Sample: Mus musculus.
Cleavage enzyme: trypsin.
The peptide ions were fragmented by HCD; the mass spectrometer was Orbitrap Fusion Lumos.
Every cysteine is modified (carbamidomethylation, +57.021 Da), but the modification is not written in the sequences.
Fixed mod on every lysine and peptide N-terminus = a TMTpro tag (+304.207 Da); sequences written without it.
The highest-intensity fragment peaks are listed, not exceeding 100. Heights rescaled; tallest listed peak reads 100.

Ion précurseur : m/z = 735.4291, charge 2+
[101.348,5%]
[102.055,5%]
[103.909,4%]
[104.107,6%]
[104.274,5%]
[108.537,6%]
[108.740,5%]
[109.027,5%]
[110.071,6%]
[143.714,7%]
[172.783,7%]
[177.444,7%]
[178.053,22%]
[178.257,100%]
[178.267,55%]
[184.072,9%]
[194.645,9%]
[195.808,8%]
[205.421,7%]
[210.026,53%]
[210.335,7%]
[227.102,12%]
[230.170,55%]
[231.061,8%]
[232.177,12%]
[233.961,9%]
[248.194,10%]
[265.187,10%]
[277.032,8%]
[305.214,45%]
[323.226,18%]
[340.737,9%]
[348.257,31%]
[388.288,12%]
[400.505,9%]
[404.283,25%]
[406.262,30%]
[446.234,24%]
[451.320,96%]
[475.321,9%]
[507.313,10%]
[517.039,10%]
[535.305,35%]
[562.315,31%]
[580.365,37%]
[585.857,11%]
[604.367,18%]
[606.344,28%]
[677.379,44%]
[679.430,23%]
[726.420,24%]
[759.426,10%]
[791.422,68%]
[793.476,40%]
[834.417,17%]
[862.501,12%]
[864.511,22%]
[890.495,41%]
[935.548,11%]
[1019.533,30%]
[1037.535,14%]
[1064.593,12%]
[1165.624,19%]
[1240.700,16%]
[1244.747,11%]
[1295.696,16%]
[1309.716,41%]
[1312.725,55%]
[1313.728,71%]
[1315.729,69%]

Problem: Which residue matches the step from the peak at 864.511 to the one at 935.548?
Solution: The two peaks differ by 71.037; this matches alanine (A), residue mass 71.037.

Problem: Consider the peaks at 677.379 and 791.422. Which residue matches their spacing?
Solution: For a gap of 114.043, the match is asparagine (N), with residue mass 114.043.

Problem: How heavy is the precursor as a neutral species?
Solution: It is 1468.844 Da, since (m/z − 1.00728) × 2 gives that value.

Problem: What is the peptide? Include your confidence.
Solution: TEAANVEK
Confidence: near certain

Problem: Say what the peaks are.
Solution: 451.320 [y1], 580.365 [y2], 679.430 [y3], 793.476 [y4], 864.511 [y5], 935.548 [y6], 1064.593 [y7], 406.262 [b1], 535.305 [b2], 606.344 [b3], 677.379 [b4], 791.422 [b5], 890.495 [b6], 1019.533 [b7], 507.313 [a2], 862.501 [a6], 726.420 [parent-H2O++], 102.055 [imm(E)], 305.214 [cleaved tag]